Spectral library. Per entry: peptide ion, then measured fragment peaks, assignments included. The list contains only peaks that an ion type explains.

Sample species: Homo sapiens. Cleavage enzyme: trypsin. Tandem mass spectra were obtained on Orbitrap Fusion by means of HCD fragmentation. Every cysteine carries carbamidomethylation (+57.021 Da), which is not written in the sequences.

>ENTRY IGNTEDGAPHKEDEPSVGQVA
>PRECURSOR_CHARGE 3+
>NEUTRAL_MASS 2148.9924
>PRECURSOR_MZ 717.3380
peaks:
189.123 | 999 [y2]
285.156 | 800 [b3]
736.326 | 493 [internal PHKEDE]
171.113 | 416 [b2]
839.370 | 373 [b16++]
830.866 | 347 [b16-NH3++]
101.071 | 329 [imm(Q)]
469.241 | 316 [internal PSVGQ]
358.208 | 310 [a4]
747.331 | 308 [b14++]
830.367 | 298 [b16-H2O++]
613.248 | 288 [b6-NH3]
386.203 | 243 [b4]
266.150 | 227 [internal PSV-H2O]
741.308 | 219 [b8-NH3]
740.321 | 216 [b8-H2O]
630.276 | 213 [b6]
1493.662 | 186 [b14]
273.119 | 178 [internal GNT]
268.129 | 177 [b3-NH3]
341.182 | 175 [internal PSVG]
917.418 | 175 [b18++]
143.118 | 160 [a2]
992.446 | 153 [b10]
497.238 | 150 [b5-H2O]
738.819 | 148 [b14-NH3++]
879.903 | 145 [b17-H2O++]
255.109 | 141 [internal GNT-H2O]
299.172 | 139 [y3-H2O]
357.177 | 135 [y4-NH3]
607.288 | 132 [internal PHKED]
284.161 | 131 [internal PSV]
758.331 | 129 [b8]
368.194 | 121 [b4-H2O]
888.905 | 110 [b17++]
515.246 | 107 [b5]
981.441 | 107 [b19++]
1364.610 | 107 [b13]
738.325 | 102 [b14-H2O++]
346.124 | 97 [internal TED]
102.055 | 92 [imm(E)]
Posterior probability: 99%

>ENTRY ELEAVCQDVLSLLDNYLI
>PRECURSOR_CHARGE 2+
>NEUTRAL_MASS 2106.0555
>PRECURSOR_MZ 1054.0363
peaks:
1157.549 | 999 [b10]
750.403 | 885 [y6]
542.281 | 881 [b5]
1044.467 | 850 [b9]
950.520 | 796 [y8]
506.225 | 584 [internal LDNY]
245.185 | 496 [y2]
863.485 | 405 [y7]
619.311 | 370 [y5-H2O]
1063.606 | 355 [y9]
1339.664 | 292 [b12-H2O]
393.139 | 239 [internal DNY]
702.310 | 221 [b6]
372.177 | 213 [b3]
945.398 | 210 [b8]
136.076 | 198 [imm(Y)]
Posterior probability: 99%

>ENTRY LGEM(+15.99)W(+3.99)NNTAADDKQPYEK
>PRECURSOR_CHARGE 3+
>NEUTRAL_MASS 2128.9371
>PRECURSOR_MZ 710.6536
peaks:
536.272 | 999 [y4]
136.076 | 727 [imm(Y)]
1093.517 | 480 [y9]
129.102 | 422 [y1-H2O]
147.113 | 368 [y1]
842.385 | 327 [y14++]
300.155 | 306 [b3]
171.113 | 306 [b2]
747.847 | 294 [y13++ 13C]
1008.932 | 290 [y17++]
747.345 | 288 [y13++]
1164.548 | 282 [y10]
916.407 | 260 [y15++ 13C]
1022.481 | 255 [y8]
833.871 | 237 [y14-NH3++]
143.118 | 214 [a2]
447.192 | 201 [b4]
102.055 | 200 [imm(E)]
276.156 | 191 [y2]
977.442 | 176 [y17-CH4SO++ 13C]
690.828 | 170 [y12++ 13C]
915.901 | 170 [y15++]
334.107 | 168 [internal GEM(+15.99)]
130.086 | 162 [y1-NH3]
792.427 | 161 [y6]
690.328 | 159 [y12++]
907.447 | 149 [y7]
664.334 | 148 [y5]
454.228 | 145 [y7++]
884.402 | 143 [y15-CH4SO++ 13C]
547.762 | 138 [y9++ 13C]
547.262 | 133 [y9++]
647.303 | 129 [y5-NH3]
633.306 | 128 [y11++]
396.717 | 122 [y6++]
390.166 | 117 [internal PYE]
976.934 | 112 [y17-CH4SO++]
258.144 | 107 [y2-H2O]
704.983 | 104 [prec-NH3+++]
1265.594 | 95 [y11]
582.781 | 94 [y10++]
883.904 | 87 [y15-CH4SO++]
511.743 | 81 [y8++]
101.071 | 78 [imm(Q)]
Posterior probability: 90%

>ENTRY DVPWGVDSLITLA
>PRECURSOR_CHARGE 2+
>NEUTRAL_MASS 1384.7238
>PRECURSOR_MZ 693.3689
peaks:
203.139 | 999 [y2]
187.108 | 887 [a2]
1183.600 | 794 [b11]
1082.552 | 777 [b10]
304.187 | 720 [y3]
654.326 | 683 [b6]
1165.589 | 612 [b11-H2O]
215.103 | 481 [b2]
555.257 | 369 [b5]
1171.634 | 368 [y11]
440.229 | 195 [internal VPWG]
732.414 | 161 [y7]
312.155 | 160 [b3]
498.234 | 129 [b4]
417.272 | 121 [y4]
888.500 | 95 [y9]
470.240 | 80 [a4]
856.383 | 79 [b8]
1074.587 | 73 [y10]
429.235 | 71 [internal DSLI]
Posterior probability: 99%

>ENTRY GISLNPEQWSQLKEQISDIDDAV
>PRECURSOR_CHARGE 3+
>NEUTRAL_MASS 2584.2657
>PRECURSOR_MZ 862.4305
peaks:
1199.083 | 999 [b21++]
926.485 | 654 [b16++]
1234.602 | 602 [b22++]
1027.515 | 588 [b18++]
189.123 | 398 [y2]
1142.072 | 385 [b20++ 13C]
118.086 | 368 [y1]
485.272 | 357 [b5]
1084.057 | 323 [b19++]
1051.511 | 283 [y18++ 13C]
869.944 | 259 [b15++]
734.321 | 242 [y7]
302.098 | 201 [internal DDA]
353.218 | 196 [b4-H2O]
1051.005 | 189 [y18++]
1141.568 | 171 [b20++]
371.228 | 159 [b4]
419.177 | 145 [y4]
957.452 | 139 [y9-H2O]
143.118 | 133 [a2]
1108.533 | 129 [y19++ 13C]
1225.592 | 115 [b22-H2O++]
917.974 | 114 [b16-NH3++]
344.145 | 111 [internal DID]
258.145 | 109 [b3]
847.405 | 99 [y8]
969.999 | 95 [b17++]
187.071 | 88 [internal DA]
805.913 | 87 [b14++]
401.167 | 83 [y4-H2O]
304.150 | 80 [y3]
1108.030 | 80 [y19++]
1019.007 | 76 [b18-NH3++]
467.263 | 76 [b5-H2O]
1025.511 | 75 [b9]
171.113 | 71 [b2]
459.171 | 68 [internal DIDD]
716.310 | 66 [y7-H2O]
839.427 | 60 [b8]
917.480 | 58 [b16-H2O++]
1232.608 | 58 [y11]
647.288 | 58 [y6]
1075.054 | 56 [b19-H2O++]
1353.681 | 56 [b12]
231.061 | 55 [internal DD]
532.260 | 54 [y5]
856.418 | 54 [prec-H2O+++]
1240.594 | 51 [b11]
711.367 | 50 [b7]
1190.086 | 49 [b21-H2O++]
Posterior probability: 99%